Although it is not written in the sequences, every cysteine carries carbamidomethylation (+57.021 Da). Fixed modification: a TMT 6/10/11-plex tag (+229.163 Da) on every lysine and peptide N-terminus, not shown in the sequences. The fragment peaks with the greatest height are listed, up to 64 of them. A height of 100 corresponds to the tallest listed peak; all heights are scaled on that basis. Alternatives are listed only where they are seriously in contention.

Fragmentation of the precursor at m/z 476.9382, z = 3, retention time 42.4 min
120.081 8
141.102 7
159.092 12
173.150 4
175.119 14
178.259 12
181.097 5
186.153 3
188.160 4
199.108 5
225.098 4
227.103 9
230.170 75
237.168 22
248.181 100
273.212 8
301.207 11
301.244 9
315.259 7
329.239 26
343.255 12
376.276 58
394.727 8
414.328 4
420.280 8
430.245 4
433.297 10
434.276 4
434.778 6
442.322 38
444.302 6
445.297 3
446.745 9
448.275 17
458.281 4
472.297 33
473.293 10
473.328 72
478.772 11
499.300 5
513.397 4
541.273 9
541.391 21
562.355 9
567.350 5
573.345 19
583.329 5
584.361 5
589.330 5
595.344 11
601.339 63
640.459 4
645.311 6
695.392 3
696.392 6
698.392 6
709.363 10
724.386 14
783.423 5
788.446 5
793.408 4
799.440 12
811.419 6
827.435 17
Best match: LEEPEEPK
Probability correct: 99%
Modified residues: only the fixed ones; Formula: C58[13C]8H107N11[15N]2O21; Monoisotopic mass: 1427.7914 Da; Error: +1.0 ppm; Intensity explained: 45%; Bond coverage: 7 of 7; Organism: Cricetulus griseus; Observed mass: 1427.793 Da; Stretches of unproven order: none
Matched peaks:
- 230.17: tag ion
- 237.17: y2^2+
- 315.26: a1
- 343.26: b1
- 376.28: y1
- 444.30: a2
- 472.30: b2
- 473.33: y2
- 573.35: a3
- 583.33: b3-H2O
- 584.36: y3-H2O
- 601.34: b3
- 698.39: b4
- 799.44: a5
- 827.44: b5

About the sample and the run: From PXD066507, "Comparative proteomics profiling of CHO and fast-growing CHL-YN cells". The biological material was derived from Cricetulus griseus. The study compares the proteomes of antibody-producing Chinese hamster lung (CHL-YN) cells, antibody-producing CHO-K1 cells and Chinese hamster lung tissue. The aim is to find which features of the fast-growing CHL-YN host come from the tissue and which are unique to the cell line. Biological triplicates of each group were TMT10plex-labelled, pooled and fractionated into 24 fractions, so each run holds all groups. The digestion used trypsin. The spectra come from Orbitrap Fusion Lumos, and fragmentation was by HCD.